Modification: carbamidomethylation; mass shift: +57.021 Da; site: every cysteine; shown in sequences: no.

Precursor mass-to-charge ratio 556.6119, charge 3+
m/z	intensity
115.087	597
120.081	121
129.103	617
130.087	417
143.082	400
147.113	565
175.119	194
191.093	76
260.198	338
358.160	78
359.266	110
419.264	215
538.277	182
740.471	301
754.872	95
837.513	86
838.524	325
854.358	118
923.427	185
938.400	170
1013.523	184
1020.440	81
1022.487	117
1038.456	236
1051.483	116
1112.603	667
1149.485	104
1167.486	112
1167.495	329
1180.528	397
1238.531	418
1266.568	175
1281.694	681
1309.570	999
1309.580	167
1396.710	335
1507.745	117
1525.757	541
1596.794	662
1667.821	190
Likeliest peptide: AAEDHREEIEEVLK
Assignment confidence: 99%
Mods: none
Chemical formula: C70H114N20O27
Error: -1.4 ppm
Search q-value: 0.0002
Protein match: Cell division protein FtsZ (ftsZ, A0ABY3Z883)
Residues: 78-91
Precursor neutral mass: 1666.814 Da
Peaks accounted for: 115.09 -> a2, 129.10 -> y1-18, 130.09 -> y1-17, 143.08 -> b2, 147.11 -> y1, 260.20 -> y2, 358.16 -> internal EEV, 359.27 -> y3, 754.87 -> y12-17(2+), 938.40 -> b8, 1051.48 -> b9, 1180.53 -> b10, 1281.69 -> y10, 1309.57 -> b11, 1396.71 -> y11, 1507.75 -> y12-18, 1525.76 -> y12, 1596.79 -> y13, 1667.82 -> precursor

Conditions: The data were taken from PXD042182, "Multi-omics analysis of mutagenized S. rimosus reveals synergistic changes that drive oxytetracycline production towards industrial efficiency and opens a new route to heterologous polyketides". Species sampled: Streptomyces rimosus subsp. rimosus. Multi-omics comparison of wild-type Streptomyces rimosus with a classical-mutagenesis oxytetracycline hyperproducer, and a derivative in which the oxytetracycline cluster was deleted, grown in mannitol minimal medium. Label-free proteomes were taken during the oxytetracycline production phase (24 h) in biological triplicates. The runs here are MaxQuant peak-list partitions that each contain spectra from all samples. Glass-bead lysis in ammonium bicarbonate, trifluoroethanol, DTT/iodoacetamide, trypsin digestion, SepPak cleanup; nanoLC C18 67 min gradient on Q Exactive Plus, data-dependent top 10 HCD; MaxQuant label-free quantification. Recorded for this sample: material: cells. The enzyme used for digestion was trypsin. Multiply charged fragments may be listed at their singly charged m/z, since the data were charge-deconvoluted.